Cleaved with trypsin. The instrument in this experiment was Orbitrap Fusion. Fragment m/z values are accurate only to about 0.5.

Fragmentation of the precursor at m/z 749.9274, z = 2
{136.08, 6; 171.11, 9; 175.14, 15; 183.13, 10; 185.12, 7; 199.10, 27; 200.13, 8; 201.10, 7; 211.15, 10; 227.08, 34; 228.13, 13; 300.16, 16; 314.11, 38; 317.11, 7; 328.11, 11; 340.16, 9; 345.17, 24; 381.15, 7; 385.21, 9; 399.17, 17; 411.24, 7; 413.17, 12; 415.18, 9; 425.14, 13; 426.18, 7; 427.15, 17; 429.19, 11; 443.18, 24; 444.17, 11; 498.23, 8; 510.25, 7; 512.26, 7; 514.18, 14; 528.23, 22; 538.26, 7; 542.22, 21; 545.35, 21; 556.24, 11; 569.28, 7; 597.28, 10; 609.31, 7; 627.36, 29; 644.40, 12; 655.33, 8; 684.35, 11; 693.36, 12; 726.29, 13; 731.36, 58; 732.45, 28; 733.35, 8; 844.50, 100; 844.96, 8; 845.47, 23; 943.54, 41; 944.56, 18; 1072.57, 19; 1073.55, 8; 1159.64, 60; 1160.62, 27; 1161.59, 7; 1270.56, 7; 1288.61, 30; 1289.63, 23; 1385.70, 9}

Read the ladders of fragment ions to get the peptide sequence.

Charge 2+ and m/z 749.9274 put the neutral mass of the precursor at 1497.840 Da.

y series, reading in from the C-terminus, initial value water plus a proton (19.018):
y1 175.14: +156.12 = R
y? 545.35: +370.21 = an unread stretch
y? 644.40: +99.05 = V
y? 731.36: +86.96 = S
y? 844.50: +113.14 = L/I
y? 943.54: +99.04 = V
y? 1072.57: +129.03 = E
y? 1159.64: +87.07 = S
y? 1288.61: +128.97 = E
y? 1385.70: +97.09 = P
Step from the final y ion to the whole peptide (MH+): 113.15 = L/I

b ions read from the N-terminal end; the starting point is a proton (1.007):
b2 211.15: +210.14 = a gap that fits L/I + P (order open)
b3 340.16: +129.01 = E
b4 427.15: +86.99 = S
b5 556.24: +129.09 = E
b6 655.33: +99.09 = V

The steps fix LPESEVLSV{370.21}R, where a mass stands for residues that they leave open. L = Leu or Ile.

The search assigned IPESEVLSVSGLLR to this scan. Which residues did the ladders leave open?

370.21: SGLL, 370.222 by calculation
Whole peptide: calculated 1497.840 Da, measured 1497.840.

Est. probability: 0.99
Ion assignments: 175.14 y1, 545.35 y5, 644.40 y6, 731.36 y7, 844.50 y8, 943.54 y9, 1072.57 y10, 1159.64 y11, 1288.61 y12, 1385.70 y13, 693.36 y13 2+, 211.15 b2, 340.16 b3, 427.15 b4, 556.24 b5, 655.33 b6, 1270.56 y12-H2O, 684.35 y13-H2O 2+, 538.26 b5-H2O, 183.13 a2, 399.17 a4, 528.23 a5 or y5-NH3, 627.36 y6-NH3 or a6, 732.45 y7 13C, 944.56 y9 13C, 1073.55 y10 13C, 1160.62 y11 13C, 1289.63 y12 13C